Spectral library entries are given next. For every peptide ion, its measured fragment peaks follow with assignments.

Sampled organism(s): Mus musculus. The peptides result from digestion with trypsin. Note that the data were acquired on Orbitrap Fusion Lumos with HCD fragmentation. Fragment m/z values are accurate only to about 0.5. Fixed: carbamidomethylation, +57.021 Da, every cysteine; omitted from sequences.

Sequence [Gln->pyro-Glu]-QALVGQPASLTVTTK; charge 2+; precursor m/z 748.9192
120.12: 12
124.11: 7
129.16: 12 y1-H2O
136.08: 11
141.17: 7
147.15: 29 y1
159.09: 8
177.13: 20
183.10: 7 b2
185.17: 13
187.15: 11
201.16: 10
203.14: 11
205.14: 33
218.14: 11
228.06: 8
231.13: 10 y2-NH3
233.13: 9
262.19: 34
285.17: 12
296.13: 19 b3
316.16: 11
317.19: 11
318.16: 6
344.23: 7
349.16: 10 y3
367.17: 32 a4
374.15: 11
381.18: 18
395.14: 32 b4
396.23: 6 b4 13C
409.14: 17
424.13: 8 a5
430.22: 7 y4-H2O
431.21: 8 y4-NH3
452.25: 20 b5
458.27: 8
459.29: 16 y9^2+
486.22: 7
487.24: 7
494.18: 8
496.24: 15
514.32: 6 y10-H2O^2+
549.32: 12 y5
583.82: 8
594.20: 8
609.40: 7
614.52: 6
696.28: 15
697.23: 11
699.41: 8
716.97: 14
731.40: 7
796.42: 40
811.35: 24
812.32: 18
813.37: 11
820.36: 13 y8
899.51: 7 y9-H2O
917.50: 100 y9
918.46: 45 y9 13C
925.40: 26
974.42: 29
975.39: 18
Certainty: firm

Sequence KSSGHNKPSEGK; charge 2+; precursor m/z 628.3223
129.14: 31 y1-H2O
204.27: 18 y2
416.20: 22
417.35: 19
426.21: 13
429.25: 15
438.14: 12
450.07: 15
452.35: 12
454.31: 16
463.58: 13
466.44: 16
467.31: 15
471.22: 16
472.29: 39
475.35: 19
477.17: 20
481.24: 14
484.07: 40
485.07: 28
486.17: 20
487.18: 12
491.85: 13
495.26: 13
496.08: 19
497.16: 26 b5
498.20: 13
499.37: 22
500.30: 12
503.22: 16
504.24: 17
508.23: 16
510.49: 17
511.52: 30
512.76: 25
516.06: 12
517.24: 33 y5
518.24: 22
520.93: 42 y10^2+
521.97: 23
522.97: 14
524.19: 16
526.93: 22
530.24: 21
531.10: 17
535.46: 27
538.09: 12
539.25: 13
540.35: 13
541.53: 13
546.42: 17
555.33: 32 b11^2+ or y11-H2O^2+
556.04: 25
564.53: 100 y11^2+
570.07: 12
579.31: 23
584.16: 21
601.49: 12
610.38: 56
611.24: 38
619.23: 64 precursor-H2O^2+
619.88: 100
645.30: 13 y6
739.29: 19 b7
Certainty: firm

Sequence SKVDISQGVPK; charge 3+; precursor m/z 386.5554
110.08: 13
115.15: 18
116.15: 13
120.13: 12
129.13: 54 y1-H2O
130.15: 20
136.10: 12
143.09: 31
147.12: 24 y1
157.08: 11
161.13: 31
171.11: 23
175.16: 31
181.15: 14
185.18: 14
187.14: 8
189.11: 34
197.15: 18
199.05: 17
201.17: 8
215.30: 20
216.19: 20 b2
217.12: 8
226.16: 20 y2-H2O
239.14: 19
240.10: 11
243.14: 8
244.20: 100 y2
245.21: 13
256.00: 19
257.14: 8
258.16: 13
260.15: 10
272.13: 16 b5^2+
278.87: 22
282.12: 9
285.11: 8
288.21: 19
300.06: 31
315.39: 15
328.20: 8
343.15: 9 y3
368.16: 15
369.16: 39
371.19: 12
372.20: 16
382.04: 10
400.21: 23 y4
403.26: 11
430.23: 32 b4
431.23: 9 b4 13C
435.37: 9
444.18: 8
499.19: 10
500.17: 12
511.33: 18
514.25: 13
518.23: 21
528.30: 12 y5
531.29: 13
543.25: 17 b5
556.31: 14
631.29: 31
702.35: 16
Certainty: firm

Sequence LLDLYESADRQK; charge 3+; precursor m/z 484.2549
110.15: 16
120.07: 21
129.09: 31 y1-H2O
130.05: 10
136.10: 29 imm Y
147.14: 22 y1
159.08: 11
175.12: 24
199.18: 72 a2
200.18: 15
201.17: 33
217.08: 11
227.13: 21 b2
229.09: 24
249.17: 16
293.10: 14
335.40: 10
342.12: 20 b3
349.76: 11
367.83: 12
387.06: 12
417.22: 11 y7^2+
421.23: 11
431.24: 21 y3
435.38: 26
451.94: 52
457.24: 15
466.14: 25
467.22: 13
469.33: 22
474.51: 14
475.33: 23
498.82: 38 y8^2+
499.56: 12
534.20: 13
546.33: 12 y4
555.40: 26 y9^2+
556.24: 13
584.23: 16
585.23: 11
606.25: 12
607.30: 13
611.40: 11
612.89: 100 y10^2+
613.94: 10
617.25: 10 y5
634.26: 11
637.32: 25
655.28: 30
669.40: 51 y11^2+
671.31: 13
681.21: 13
687.33: 12
690.34: 10
694.37: 15
697.27: 17
704.36: 42 y6
705.36: 16 y6 13C
706.24: 10
777.45: 10
778.53: 11
816.31: 10
833.34: 40 y7
834.39: 14
Certainty: firm